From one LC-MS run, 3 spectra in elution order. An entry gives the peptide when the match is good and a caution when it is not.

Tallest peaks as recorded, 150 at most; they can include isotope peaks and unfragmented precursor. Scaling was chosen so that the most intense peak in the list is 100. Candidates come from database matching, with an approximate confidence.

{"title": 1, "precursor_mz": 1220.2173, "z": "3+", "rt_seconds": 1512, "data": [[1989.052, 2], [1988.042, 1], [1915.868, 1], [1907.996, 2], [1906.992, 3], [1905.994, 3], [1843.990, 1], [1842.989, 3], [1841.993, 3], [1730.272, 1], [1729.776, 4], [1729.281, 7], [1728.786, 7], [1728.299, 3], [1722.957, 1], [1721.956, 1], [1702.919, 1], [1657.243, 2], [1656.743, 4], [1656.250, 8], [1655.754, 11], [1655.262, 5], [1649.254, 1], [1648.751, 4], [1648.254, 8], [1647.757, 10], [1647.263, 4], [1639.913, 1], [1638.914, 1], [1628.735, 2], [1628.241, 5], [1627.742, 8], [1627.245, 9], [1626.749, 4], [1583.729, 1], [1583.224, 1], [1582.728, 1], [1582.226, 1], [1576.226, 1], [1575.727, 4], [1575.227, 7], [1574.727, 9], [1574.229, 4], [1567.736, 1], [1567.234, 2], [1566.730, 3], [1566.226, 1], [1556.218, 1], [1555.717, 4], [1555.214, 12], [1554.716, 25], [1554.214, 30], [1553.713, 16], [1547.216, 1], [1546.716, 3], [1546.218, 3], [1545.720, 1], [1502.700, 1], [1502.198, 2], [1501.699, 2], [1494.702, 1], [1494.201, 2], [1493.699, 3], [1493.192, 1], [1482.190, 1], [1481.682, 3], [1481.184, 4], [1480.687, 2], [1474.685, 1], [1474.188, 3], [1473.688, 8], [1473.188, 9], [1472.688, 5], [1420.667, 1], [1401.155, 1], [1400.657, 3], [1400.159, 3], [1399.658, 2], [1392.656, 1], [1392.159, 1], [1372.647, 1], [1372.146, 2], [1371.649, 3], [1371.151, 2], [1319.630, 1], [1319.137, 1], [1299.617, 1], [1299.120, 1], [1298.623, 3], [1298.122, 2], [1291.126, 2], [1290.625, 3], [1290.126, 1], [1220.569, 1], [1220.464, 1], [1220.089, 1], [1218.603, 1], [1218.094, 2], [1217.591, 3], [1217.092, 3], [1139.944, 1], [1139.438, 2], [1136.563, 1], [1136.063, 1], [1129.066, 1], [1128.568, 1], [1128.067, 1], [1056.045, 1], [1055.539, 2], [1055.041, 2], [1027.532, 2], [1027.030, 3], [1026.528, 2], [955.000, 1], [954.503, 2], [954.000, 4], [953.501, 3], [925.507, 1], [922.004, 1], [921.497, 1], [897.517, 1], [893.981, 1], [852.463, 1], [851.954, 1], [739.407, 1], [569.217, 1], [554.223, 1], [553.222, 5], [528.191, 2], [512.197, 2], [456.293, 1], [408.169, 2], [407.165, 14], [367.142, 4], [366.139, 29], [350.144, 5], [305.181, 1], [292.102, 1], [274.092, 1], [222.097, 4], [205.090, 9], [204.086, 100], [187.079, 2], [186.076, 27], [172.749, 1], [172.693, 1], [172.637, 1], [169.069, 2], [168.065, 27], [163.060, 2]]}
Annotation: none made
Leading candidate: no confident match

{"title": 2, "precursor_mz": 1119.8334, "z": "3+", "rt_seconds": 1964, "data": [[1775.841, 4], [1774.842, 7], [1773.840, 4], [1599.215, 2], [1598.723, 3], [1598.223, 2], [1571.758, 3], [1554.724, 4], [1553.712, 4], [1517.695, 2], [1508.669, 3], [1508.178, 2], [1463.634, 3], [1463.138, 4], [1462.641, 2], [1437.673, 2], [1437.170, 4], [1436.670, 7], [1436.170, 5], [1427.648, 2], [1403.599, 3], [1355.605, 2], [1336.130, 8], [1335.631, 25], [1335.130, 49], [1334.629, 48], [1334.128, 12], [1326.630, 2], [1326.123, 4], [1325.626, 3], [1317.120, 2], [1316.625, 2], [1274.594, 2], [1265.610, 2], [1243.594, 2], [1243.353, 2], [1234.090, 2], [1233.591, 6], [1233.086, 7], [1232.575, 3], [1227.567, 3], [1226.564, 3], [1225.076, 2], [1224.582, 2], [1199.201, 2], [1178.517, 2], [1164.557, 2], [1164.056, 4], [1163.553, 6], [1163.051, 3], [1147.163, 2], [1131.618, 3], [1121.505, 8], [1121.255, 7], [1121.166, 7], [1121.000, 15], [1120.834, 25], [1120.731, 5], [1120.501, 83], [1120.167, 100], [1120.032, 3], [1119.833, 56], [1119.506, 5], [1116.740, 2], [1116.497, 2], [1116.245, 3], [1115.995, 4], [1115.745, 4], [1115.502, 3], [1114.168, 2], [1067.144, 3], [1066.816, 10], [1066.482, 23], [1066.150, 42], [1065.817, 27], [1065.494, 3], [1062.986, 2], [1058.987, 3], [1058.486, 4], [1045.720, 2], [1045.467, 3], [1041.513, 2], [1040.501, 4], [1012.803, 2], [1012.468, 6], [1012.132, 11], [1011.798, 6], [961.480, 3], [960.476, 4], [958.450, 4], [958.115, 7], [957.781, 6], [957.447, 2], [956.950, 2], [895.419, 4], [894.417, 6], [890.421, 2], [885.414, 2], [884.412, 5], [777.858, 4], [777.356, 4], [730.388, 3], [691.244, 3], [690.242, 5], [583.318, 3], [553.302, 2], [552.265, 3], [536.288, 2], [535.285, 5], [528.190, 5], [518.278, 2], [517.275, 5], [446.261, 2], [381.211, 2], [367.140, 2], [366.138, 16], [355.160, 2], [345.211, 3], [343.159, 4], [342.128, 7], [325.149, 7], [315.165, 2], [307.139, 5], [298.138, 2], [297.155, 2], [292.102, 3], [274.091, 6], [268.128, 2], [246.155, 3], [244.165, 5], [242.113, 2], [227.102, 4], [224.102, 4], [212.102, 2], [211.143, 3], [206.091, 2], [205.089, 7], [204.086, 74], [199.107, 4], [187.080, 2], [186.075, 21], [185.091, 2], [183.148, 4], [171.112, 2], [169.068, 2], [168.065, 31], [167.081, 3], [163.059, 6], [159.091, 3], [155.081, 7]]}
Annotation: 244.165 y2, 345.211 y3, 446.261 y4, 583.318 y5, 730.388 y6, 960.476 y8, 155.081 b2, 242.113 b3, 343.159 b4, 894.417 b9, 224.102 b3-H2O, 325.149 b4-H2O, 535.285 b6-H2O, 315.165 a4, 168.065 ox HexNAc-2H2O, 186.075 ox HexNAc-H2O, 204.086 ox HexNAc, 366.138 ox HexHexNAc, 528.190 ox Hex2HexNAc, 1334.128 Y1^2+, 1119.506 prec^3+, 167.081 int PS-H2O, 171.112 int TP-CO, 183.148 int PL-CO, 185.091 int PS, 199.107 int TP, 211.143 int PL, 212.102 int PN, 227.102 int PE, 342.128 int PED, 552.265 int PLPED, 159.091 immonium W, 169.068 ox HexNAc-2H2O 13C, 187.080 ox HexNAc-H2O 13C, 205.089 ox HexNAc 13C, 206.091 ox HexNAc 13C2, 367.140 ox HexHexNAc 13C, 536.288 b6-H2O 13C, 895.419 b9 13C, 961.480 y8 13C
Leading candidate: GPSTPLPEDPNWNVTEFHTTPK plus an N-glycan near 892 Da; its composition is open, taking the precursor as the M+1 isotope peak
ID confidence: 90%

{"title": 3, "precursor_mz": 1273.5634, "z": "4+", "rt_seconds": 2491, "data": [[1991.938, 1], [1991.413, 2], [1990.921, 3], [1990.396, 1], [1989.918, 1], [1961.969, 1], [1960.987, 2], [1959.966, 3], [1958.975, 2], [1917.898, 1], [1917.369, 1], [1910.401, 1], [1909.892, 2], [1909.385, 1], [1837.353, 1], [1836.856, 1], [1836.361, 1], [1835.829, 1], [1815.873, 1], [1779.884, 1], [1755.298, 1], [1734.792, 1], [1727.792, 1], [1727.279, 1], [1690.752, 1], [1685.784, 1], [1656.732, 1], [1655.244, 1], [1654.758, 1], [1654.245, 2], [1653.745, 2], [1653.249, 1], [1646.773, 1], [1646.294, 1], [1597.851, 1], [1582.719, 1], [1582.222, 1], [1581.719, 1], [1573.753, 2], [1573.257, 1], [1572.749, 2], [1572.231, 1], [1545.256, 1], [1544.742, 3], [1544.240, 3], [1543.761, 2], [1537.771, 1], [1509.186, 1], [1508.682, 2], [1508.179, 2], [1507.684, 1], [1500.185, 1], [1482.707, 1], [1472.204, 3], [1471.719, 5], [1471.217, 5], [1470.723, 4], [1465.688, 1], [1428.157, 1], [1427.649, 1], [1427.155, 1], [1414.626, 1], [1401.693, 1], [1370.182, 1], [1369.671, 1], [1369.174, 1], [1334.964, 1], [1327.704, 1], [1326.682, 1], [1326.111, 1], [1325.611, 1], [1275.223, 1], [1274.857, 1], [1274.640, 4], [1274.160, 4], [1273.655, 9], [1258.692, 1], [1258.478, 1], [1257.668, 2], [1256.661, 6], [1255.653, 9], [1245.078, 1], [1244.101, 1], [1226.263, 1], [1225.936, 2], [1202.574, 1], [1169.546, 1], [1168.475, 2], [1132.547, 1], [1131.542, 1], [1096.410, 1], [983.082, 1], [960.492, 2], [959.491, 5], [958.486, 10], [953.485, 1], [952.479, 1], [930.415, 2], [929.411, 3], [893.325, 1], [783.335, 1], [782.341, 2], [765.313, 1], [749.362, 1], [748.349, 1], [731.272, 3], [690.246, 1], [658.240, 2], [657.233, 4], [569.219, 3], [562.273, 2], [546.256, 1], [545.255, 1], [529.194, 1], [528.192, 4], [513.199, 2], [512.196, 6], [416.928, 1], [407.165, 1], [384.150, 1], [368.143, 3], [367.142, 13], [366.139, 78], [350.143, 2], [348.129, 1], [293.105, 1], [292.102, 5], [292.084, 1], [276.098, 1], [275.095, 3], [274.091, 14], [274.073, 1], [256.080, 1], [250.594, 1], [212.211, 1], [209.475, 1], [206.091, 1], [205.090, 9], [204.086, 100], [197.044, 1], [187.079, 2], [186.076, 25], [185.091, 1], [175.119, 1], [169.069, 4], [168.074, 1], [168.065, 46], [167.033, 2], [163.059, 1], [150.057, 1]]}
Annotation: 175.119 y1, 562.273 y5, 748.349 y6, 958.486 y8, 1255.653 y11, 1326.682 y12, 782.341 b7, 929.411 b8, 168.065 ox HexNAc-2H2O, 186.076 ox HexNAc-H2O, 204.086 ox HexNAc, 366.139 ox HexHexNAc, 528.192 ox Hex2HexNAc, 1369.174 Y0^2+, 1470.723 Y1^2+, 185.091 int PS, 169.069 ox HexNAc-2H2O 13C, 187.079 ox HexNAc-H2O 13C, 205.090 ox HexNAc 13C, 206.091 ox HexNAc 13C2, 367.142 ox HexHexNAc 13C, 368.143 ox HexHexNAc 13C2, 529.194 ox Hex2HexNAc 13C, 930.415 b8 13C, 959.491 y8 13C, 960.492 y8 13C2, 1256.661 y11 13C, 1257.668 y11 13C2, 1369.671 Y0^2+ 13C, 1370.182 Y0^2+ 13C2, 1471.217 Y1^2+ 13C, 1471.719 Y1^2+ 13C2
Leading candidate: NPNNDQVFPNGTLAPSIPIWGGSWR plus an N-glycan near 2353 Da; its composition is open, taking the precursor as the M+1 isotope peak
ID confidence: 90%

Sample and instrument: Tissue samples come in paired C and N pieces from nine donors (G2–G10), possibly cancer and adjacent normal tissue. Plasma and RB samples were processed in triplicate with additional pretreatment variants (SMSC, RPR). Proteins were cut into peptides with trypsin. The peptide ions were fragmented by HCD.